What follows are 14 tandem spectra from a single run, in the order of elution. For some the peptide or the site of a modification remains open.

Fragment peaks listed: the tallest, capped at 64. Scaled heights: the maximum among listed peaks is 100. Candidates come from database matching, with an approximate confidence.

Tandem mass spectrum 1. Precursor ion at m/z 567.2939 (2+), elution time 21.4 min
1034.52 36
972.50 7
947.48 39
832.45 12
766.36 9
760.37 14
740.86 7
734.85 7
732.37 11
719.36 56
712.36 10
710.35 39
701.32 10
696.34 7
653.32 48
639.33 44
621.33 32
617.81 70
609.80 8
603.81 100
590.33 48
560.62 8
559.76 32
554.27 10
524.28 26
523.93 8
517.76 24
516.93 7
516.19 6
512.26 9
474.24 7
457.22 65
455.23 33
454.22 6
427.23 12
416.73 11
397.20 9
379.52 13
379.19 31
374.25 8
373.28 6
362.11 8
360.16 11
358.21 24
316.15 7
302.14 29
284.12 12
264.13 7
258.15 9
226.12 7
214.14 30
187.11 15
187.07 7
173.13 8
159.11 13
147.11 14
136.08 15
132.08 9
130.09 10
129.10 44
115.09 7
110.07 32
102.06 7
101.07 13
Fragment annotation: imm. E (102.06), y1-H2O (129.10), y1-NH3 (130.09), y1 (147.11), a2 (159.11), b2 (187.11), b3-H2O (284.12), b3 (302.14), y3 (374.25), y7 2+ (416.73), y8 2+ (474.24), y9 2+ (517.76), y5 (590.33), y6 (719.36), y7 (832.45), y8 (947.48), y9 (1034.52)
Leading candidate: VSDLESEARK
Confidence in the match: high

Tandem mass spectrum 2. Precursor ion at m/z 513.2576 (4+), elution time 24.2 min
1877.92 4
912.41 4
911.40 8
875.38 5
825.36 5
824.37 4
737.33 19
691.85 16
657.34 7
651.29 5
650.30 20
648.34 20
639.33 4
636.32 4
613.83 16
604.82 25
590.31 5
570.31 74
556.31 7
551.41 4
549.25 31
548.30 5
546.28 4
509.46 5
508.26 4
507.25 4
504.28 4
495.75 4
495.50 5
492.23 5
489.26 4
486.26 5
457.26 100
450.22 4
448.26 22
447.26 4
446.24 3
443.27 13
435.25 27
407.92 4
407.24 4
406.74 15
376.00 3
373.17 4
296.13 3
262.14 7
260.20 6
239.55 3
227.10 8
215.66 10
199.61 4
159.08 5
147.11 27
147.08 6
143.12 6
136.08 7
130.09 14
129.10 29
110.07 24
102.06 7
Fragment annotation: imm. E (102.06), y1-H2O (129.10), y1-NH3 (130.09), y1 (147.11), internal TG (159.08), internal PE (227.10), y2 (262.14), y3-H2O (373.17), b7 2+ (406.74), b8-H2O 2+ (448.26), b8 2+ (457.26), y4 (492.23), y5 (549.25), b10 2+ (570.31), b11-H2O 2+ (604.82), b11 2+ (613.83), b12-H2O 2+ (648.34), y6 (650.30), b12 2+ (657.34), b13-H2O 2+ (691.85), y7 (737.33), y8 (824.37), y9 (911.40)
Leading candidate: RSRLTPTTPESSSTGTEDK
Confidence in the match: high

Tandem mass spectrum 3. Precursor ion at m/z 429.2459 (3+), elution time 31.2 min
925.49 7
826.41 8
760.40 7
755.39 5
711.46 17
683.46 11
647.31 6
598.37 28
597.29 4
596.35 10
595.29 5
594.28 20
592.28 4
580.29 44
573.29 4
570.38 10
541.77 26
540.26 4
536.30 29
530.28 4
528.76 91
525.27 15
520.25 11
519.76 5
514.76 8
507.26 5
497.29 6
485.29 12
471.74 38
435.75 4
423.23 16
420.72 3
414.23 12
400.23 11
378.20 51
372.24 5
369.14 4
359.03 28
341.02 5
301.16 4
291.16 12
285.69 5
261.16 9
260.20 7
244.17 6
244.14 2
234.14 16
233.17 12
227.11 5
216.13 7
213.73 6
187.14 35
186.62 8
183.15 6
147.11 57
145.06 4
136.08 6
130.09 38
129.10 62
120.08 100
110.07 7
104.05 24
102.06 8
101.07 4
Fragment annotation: imm. Q (101.07), y1-H2O (129.10), y1-NH3 (130.09), y1 (147.11), a2 (187.14), y4-H2O (414.23), prec-H2O 3+ (423.23), y9 2+ (536.30)
Leading candidate: TINQIRQDAVK
Confidence in the match: low
Apparently also in the isolation window: SRGVEAARDNMFSGSK/4 at m/z 428.71, with y2 (234.14), b2 (244.14), y3 (291.16), b3 (301.16), y4 (378.20), b4 (400.23), y5 (525.27)

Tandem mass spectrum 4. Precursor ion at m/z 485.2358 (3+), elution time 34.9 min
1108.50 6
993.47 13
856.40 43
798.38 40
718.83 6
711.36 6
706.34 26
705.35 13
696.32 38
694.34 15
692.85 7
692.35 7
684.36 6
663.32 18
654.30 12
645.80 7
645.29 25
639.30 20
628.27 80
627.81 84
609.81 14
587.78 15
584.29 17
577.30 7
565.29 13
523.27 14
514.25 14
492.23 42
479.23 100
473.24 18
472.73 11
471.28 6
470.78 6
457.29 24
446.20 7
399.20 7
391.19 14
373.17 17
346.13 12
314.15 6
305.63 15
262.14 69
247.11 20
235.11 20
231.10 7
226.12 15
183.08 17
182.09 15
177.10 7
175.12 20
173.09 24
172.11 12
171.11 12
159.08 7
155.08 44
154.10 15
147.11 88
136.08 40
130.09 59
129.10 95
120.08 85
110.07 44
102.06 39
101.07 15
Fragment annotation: a1 (101.07), imm. E (102.06), imm. F (120.08), y1-H2O (129.10), y1-NH3 (130.09), y1 (147.11), internal AS (159.08), internal LG (171.11), a2 (172.11), b2-H2O (182.09), b2-NH3 (183.08), internal TE (231.10), y2 (262.14), b6-H2O 2+ (314.15), internal TED (346.13), y3-H2O (373.17), y3 (391.19), b8-H2O 2+ (399.20), internal SSRD (446.20), b9-H2O 2+ (472.73), prec-H2O 3+ (479.23), y4 (492.23), y10 2+ (584.29), b11-H2O 2+ (587.78), y11 2+ (627.81), b6-NH3 (628.27), y5 (639.30), b6 (645.29), b12 2+ (654.30), y12 2+ (663.32), y6 (696.32), b8-NH3 (798.38)
Leading candidate: QASSRDLGFTEDK
Confidence in the match: high

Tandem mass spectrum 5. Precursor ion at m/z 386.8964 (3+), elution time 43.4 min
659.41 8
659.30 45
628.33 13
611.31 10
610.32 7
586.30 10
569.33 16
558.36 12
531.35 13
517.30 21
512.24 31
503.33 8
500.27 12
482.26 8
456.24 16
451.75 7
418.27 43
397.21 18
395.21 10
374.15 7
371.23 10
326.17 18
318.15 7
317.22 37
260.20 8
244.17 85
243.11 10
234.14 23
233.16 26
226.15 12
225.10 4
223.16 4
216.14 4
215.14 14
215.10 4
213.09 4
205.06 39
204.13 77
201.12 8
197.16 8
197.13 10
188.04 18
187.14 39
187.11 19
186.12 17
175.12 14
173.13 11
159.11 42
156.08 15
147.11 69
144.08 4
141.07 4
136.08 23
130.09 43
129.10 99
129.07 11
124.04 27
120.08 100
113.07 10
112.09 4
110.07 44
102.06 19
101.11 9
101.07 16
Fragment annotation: imm. Q (101.07), a1 (101.11), imm. E (102.06), y1-H2O (129.10), y1-NH3 (130.09), y1 (147.11), y3 2+ (159.11), y2-H2O (186.12), y2-NH3 (187.11), y4-NH3 2+ (201.12), y2 (204.13), y3 (317.22), b3 (371.23), y4 (418.27), b4-H2O (482.26), b4 (500.27), y5 (531.35), b5-H2O (610.32), b5-NH3 (611.31), b5 (628.33), y6 (659.41)
Leading candidate: KIEEQLTLGK
Confidence in the match: high

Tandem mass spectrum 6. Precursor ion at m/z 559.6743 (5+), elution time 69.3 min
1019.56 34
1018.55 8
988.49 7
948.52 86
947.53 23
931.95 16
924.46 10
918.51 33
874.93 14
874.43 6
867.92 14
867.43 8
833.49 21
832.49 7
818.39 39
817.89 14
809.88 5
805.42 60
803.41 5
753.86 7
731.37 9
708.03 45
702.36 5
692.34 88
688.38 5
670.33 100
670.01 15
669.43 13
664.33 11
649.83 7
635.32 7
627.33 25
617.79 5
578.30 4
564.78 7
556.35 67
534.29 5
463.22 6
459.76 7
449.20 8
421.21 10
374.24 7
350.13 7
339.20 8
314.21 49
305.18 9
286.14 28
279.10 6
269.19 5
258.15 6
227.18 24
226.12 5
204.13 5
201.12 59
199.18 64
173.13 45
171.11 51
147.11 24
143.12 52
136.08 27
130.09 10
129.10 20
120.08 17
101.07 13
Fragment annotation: imm. Q (101.07), imm. F (120.08), y1-H2O (129.10), y1-NH3 (130.09), imm. Y (136.08), y1 (147.11), y10 2+ (564.78), b11 2+ (617.79), y12 2+ (649.83), y13 2+ (731.37), y8 (924.46)
Leading candidate: FGQWADSRANTVYGLGFSSEHHLSK
Confidence in the match: fairly high
Apparently also in the isolation window: VADYIPQLAK/2 at m/z 559.32, with b2 (171.11), b3 (286.14), b4 (449.20), y5 (556.35), y6 (669.43), y7 (832.49), y8 (947.53)

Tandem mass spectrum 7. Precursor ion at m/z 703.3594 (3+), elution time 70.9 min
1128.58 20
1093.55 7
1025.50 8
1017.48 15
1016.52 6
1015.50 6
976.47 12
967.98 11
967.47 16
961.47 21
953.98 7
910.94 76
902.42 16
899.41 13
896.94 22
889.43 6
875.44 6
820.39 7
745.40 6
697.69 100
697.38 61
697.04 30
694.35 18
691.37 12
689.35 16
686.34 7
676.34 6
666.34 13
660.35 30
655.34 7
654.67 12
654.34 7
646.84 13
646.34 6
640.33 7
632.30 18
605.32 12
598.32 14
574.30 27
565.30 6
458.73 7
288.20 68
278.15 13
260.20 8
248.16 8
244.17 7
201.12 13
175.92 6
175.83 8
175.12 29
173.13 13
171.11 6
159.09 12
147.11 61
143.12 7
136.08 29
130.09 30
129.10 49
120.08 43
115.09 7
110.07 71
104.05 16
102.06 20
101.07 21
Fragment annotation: imm. Q (101.07), imm. E (102.06), imm. M (104.05), imm. F (120.08), y1 (175.12), y2 (288.20), y9-H2O 2+ (565.30), y9 2+ (574.30), b6 (745.40), y13 2+ (820.39), b15-NH3 2+ (902.42), b15 2+ (910.94), b8 (961.47), b16 2+ (967.47), y8-NH3 (1017.48)
Leading candidate: RALQEFSELNERMSELR
Confidence in the match: fairly high

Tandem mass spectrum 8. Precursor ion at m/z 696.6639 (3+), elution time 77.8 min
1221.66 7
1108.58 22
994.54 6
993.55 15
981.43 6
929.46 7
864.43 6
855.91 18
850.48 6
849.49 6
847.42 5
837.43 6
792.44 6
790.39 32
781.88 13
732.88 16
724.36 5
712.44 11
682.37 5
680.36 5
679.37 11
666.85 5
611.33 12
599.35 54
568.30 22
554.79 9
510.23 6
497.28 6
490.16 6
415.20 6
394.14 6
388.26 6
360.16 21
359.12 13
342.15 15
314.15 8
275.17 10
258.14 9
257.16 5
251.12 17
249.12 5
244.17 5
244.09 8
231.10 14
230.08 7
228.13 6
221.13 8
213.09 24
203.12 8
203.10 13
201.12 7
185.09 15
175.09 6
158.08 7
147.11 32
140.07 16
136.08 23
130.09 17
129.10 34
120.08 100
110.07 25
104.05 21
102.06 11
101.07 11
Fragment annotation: imm. Q (101.07), a1 (102.06), imm. M (104.05), imm. H (110.07), imm. F (120.08), y1-H2O (129.10), y1-NH3 (130.09), y1 (147.11), a2 (203.10), b2-H2O (213.09), internal TF-CO (221.13), internal NL (228.13), internal DN (230.08), b2 (231.10), internal NE (244.09), internal TF (249.12), y2-H2O (257.16), y2-NH3 (258.14), y2 (275.17), internal DNE (359.12), b3-H2O (360.16), y3 (388.26), internal FMD (394.14), internal MDNE (490.16), y9 2+ (497.28), y10 2+ (554.79), y5 (599.35), y11 2+ (611.33), y12-H2O 2+ (666.85), y6 (712.44), y13-NH3 2+ (724.36), y13 2+ (732.88), y14-NH3 2+ (781.88), y14 2+ (790.39), y7 (849.49), y15 2+ (855.91), y16 2+ (929.46), y9 (993.55), y10 (1108.58), y11 (1221.66)
Leading candidate: ETFMDNEIDGSHLPNLQK
Confidence in the match: high

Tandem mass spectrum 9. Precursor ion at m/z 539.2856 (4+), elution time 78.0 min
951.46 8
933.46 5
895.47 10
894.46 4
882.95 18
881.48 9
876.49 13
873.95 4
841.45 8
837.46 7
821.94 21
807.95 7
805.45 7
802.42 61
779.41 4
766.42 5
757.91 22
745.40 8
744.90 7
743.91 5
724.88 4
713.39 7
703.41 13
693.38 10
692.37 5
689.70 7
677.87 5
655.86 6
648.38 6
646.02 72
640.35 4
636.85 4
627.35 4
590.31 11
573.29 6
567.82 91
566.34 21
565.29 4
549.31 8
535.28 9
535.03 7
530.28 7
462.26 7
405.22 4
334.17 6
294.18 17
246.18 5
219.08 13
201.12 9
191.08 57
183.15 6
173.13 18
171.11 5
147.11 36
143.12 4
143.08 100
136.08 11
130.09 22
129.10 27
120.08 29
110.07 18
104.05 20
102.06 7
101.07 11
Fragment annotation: imm. Q (101.07), imm. E (102.06), imm. M (104.05), imm. F (120.08), y1-H2O (129.10), y1-NH3 (130.09), internal AA (143.08), internal AV-CO (143.12), y1 (147.11), internal AV (171.11), a2 (191.08), b2 (219.08), y2 (294.18), y3-NH3 (405.22), prec-NH3 4+ (535.03), b16 3+ (535.28), y10 2+ (567.82), y18 3+ (646.02), y19 3+ (689.70), b16 2+ (802.42)
Leading candidate: SMGAVVRGFDTRAAALEQFK
Confidence in the match: fairly high

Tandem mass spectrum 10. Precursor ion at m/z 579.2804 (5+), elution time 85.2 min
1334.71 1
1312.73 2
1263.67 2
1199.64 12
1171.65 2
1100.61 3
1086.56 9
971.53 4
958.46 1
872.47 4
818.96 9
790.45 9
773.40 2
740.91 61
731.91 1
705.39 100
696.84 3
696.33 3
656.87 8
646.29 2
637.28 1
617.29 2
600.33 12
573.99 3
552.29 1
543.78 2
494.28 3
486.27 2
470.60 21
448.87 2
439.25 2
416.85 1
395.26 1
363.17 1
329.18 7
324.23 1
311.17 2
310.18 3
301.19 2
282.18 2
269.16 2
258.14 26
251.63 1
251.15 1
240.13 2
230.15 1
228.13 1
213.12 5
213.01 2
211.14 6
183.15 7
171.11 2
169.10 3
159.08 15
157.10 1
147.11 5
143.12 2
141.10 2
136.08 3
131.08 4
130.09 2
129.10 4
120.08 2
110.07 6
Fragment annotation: imm. H (110.07), imm. F (120.08), b2 (251.15), b4 2+ (251.63), y2 (269.16), b9 3+ (363.17), y4 (552.29), b11-H2O 2+ (637.28), b11 2+ (646.29), y11 2+ (696.33), y7 (958.46)
Leading candidate: HLHNFEATHCTPLPAQHFQMPWHL
Confidence in the match: fairly high
Apparently also in the isolation window: TGVAPIIDVVRSGYYK/3 at m/z 579.99, with y1 (147.11), b2 (159.08), b3 (258.14), y2 (310.18), b4 (329.18), y5 (617.29), y6 (773.40), y9 (1086.56), y10 (1199.64)

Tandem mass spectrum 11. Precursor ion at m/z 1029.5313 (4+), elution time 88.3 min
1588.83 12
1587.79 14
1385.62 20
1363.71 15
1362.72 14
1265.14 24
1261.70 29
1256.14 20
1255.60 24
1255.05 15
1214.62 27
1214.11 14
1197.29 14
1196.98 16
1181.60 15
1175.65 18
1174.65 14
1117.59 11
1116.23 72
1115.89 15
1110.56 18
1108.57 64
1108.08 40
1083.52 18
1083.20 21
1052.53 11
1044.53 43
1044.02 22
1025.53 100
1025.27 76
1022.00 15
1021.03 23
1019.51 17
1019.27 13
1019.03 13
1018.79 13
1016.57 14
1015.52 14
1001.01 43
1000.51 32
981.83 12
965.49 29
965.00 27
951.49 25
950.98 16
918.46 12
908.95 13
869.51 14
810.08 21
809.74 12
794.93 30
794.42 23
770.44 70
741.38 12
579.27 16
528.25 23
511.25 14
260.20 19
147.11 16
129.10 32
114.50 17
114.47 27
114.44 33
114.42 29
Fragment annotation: y1-H2O (129.10), y1 (147.11), y2 (260.20), internal PVANE (511.25), b5 (528.25), b13 2+ (741.38), y7 (770.44), y15 2+ (794.42), y15 2+ isotope (794.93), b22 3+ (809.74), b22 3+ isotope (810.08), y8 (869.51), b25 3+ (918.46), y18 2+ (950.98), y18 2+ isotope (951.49), b17 2+ (965.00), b18 2+ (1000.51), b18 2+ isotope (1001.01), y9 (1016.57), prec-NH3 4+ (1025.27), prec-NH3 4+ isotope (1025.53), b19 2+ (1044.02), b19 2+ isotope (1044.53), b20 2+ (1108.08), b31 3+ (1115.89), y11 (1174.65), y11 isotope (1175.65), b22 2+ (1214.11), b22 2+ isotope (1214.62), b23-NH3 2+ (1256.14), y13 (1362.72), y29 2+ (1588.83)
Leading candidate: GQRADLGLQRAWEGNYLASKPDTPQTSGTFVPVANELK
Confidence in the match: fairly high

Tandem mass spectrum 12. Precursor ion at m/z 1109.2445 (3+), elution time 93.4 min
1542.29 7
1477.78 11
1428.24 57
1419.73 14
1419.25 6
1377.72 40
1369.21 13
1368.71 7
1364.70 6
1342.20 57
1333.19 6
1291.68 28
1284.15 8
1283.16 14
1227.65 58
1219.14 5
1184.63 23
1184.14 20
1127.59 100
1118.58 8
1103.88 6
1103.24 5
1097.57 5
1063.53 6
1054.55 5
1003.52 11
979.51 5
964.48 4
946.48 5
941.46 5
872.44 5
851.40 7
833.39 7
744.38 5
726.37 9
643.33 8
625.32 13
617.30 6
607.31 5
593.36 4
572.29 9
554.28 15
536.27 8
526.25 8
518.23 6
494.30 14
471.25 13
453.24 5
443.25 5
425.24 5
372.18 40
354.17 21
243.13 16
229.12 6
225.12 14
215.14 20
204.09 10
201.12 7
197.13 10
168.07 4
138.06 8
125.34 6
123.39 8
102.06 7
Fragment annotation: a1 (102.06), y2-NH3 (201.12), a2 (215.14), b2-H2O (225.12), internal EV (229.12), b2 (243.13), b3-H2O (354.17), b3 (372.18), a4 (443.25), b4-H2O (453.24), b4 (471.25), b5-H2O (554.28), b5 (572.29), b6-H2O (625.32), b6 (643.33), b7-H2O (726.37), b7 (744.38), b8 (872.44), b9-H2O (941.46), y9 (1003.52), b10-H2O (1054.55), prec-H2O 3+ (1103.24), y20-H2O 2+ (1118.58), y20 2+ (1127.59), y21 2+ (1184.14), y22-NH3 2+ (1219.14), y22 2+ (1227.65), y23-NH3 2+ (1283.16), y23 2+ (1291.68), y24-H2O 2+ (1333.19), y24 2+ (1342.20), y25-H2O 2+ (1368.71), y25-NH3 2+ (1369.21), y25 2+ (1377.72), y26-H2O 2+ (1419.25), y26-NH3 2+ (1419.73), y26 2+ (1428.24), y27 2+ (1477.78), y28 2+ (1542.29)
Leading candidate: EIEVTATQSIPSLLLEETPRDGVSRQEEAK
Confidence in the match: fairly high

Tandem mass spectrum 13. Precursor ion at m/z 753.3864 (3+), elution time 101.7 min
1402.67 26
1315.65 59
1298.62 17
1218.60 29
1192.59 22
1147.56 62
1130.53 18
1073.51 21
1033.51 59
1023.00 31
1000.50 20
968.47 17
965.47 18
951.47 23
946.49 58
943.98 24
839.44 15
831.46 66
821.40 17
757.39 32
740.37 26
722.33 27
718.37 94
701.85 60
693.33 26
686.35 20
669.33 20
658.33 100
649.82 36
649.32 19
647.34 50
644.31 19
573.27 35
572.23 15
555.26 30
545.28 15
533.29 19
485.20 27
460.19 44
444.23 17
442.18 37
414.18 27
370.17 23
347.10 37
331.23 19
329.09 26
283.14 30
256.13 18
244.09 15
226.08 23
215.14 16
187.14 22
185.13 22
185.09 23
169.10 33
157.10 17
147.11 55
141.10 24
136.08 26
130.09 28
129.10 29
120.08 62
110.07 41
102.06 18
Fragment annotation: a1 (102.06), y1-H2O (129.10), y1-NH3 (130.09), internal PA-CO (141.10), y1 (147.11), internal SP-CO (157.10), internal PA (169.10), internal SP (185.09), internal LA (185.13), b2-H2O (226.08), b2 (244.09), internal SPA (256.13), internal PAN (283.14), b3-H2O (329.09), y3 (331.23), b3 (347.10), internal SPAN (370.17), b4-H2O (442.18), internal NCLI (444.23), b4 (460.19), internal PANSD (485.20), y5 (533.29), a5 (545.28), b5-H2O (555.26), b5 (573.27), y6 (647.34), y13-H2O 2+ (649.32), y13-NH3 2+ (649.82), y13 2+ (658.33), b6-NH3 (669.33), b6 (686.35), y14-NH3 2+ (693.33), y14 2+ (701.85), y7 (718.37), b7-NH3 (740.37), b7 (757.39), y8 (831.46), b8-NH3 (839.44), y9 (946.49), y10 (1033.51), y11-NH3 (1130.53), y11 (1147.56), y12 (1218.60), y13-NH3 (1298.62), y13 (1315.65), y14 (1402.67)
Leading candidate: ENCLILAVSPANSDLANSDALK
Confidence in the match: high

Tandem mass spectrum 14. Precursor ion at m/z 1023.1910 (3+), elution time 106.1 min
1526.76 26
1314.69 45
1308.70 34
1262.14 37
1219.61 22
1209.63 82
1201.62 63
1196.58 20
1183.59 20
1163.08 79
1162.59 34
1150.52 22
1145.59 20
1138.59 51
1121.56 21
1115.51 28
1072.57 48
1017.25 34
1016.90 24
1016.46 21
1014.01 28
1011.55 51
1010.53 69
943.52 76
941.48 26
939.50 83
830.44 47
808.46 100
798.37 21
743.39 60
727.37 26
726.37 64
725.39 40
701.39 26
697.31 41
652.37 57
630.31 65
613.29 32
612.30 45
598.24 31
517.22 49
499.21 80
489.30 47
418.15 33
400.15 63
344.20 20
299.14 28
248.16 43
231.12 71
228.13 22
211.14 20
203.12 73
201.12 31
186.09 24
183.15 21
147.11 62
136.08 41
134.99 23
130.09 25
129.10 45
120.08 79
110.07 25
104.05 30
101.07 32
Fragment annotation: imm. Q (101.07), imm. M (104.05), imm. H (110.07), imm. F (120.08), a2 (203.12), b2 (231.12), internal SNP (299.14), b3 (344.20), y6 (701.39), y7 (830.44), y8 (943.52), y9 (1072.57), y10-H2O (1183.59), y10 (1201.62), b22 2+ (1262.14), y11 (1314.69)
Leading candidate: MVISNPAATHQDIDFLIEEIERLGQDL
Confidence in the match: fairly high

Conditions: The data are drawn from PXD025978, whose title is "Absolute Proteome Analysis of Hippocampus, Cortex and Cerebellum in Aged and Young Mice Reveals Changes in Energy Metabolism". The sample derives from Mus musculus. Label-free total protein approach proteomics comparing young (1 month) and aged (22 month) mouse brains. Hippocampus, frontal cortex and cerebellum from five animals per age group were analysed to assess age-related changes in energy metabolism and neurotransmission proteins. Brain regions lysed in SDS; MED FASP digestion with LysC then trypsin without cysteine alkylation; LC-MS/MS on Q Exactive HF; MaxQuant analysis with total protein approach quantification. Experimental condition: strain: C57BL/10J; extract: SDS lysate, MED FASP LysC and trypsin digest. The proteins were cleaved with trypsin. These are HCD spectra acquired on Q Exactive HF.